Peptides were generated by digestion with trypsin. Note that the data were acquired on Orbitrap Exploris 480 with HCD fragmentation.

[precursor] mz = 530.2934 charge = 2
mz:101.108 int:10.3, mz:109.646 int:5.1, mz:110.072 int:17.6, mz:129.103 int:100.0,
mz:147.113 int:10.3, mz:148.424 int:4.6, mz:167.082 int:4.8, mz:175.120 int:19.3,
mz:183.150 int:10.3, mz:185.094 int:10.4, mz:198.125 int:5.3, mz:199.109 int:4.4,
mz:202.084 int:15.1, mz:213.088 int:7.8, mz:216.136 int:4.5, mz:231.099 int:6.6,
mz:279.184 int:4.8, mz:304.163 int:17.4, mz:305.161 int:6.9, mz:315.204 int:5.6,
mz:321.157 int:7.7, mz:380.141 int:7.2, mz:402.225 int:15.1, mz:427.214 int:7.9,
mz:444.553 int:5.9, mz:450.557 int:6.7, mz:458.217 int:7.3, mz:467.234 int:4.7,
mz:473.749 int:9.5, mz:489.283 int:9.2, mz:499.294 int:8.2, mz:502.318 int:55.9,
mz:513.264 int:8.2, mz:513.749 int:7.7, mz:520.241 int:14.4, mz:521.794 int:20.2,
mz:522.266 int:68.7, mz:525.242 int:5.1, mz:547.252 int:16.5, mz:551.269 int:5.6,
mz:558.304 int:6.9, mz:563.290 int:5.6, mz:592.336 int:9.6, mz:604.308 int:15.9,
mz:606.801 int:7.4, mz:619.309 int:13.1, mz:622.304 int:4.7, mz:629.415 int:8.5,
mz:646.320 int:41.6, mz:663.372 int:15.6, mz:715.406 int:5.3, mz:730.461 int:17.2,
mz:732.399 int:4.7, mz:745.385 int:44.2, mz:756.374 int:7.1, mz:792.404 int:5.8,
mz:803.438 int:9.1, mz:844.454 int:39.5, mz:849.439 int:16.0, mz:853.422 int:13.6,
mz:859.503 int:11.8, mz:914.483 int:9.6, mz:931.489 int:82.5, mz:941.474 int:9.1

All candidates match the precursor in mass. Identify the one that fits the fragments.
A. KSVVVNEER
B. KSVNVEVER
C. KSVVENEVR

KSVVVNEER, choice A. Ion matches (b and y): 9 for A, 7 for B and 7 for C.

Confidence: 0.99
Fragment assignments: 931.489 (y8), 745.385 (y6), 646.320 (y5), 844.454 (y7), 175.120 (y1), 304.163 (y2), 547.252 (y4), 101.108 (a1), 315.204 (b3), 198.125 (b2-H2O), 216.136 (b2), 199.109 (b2-NH3)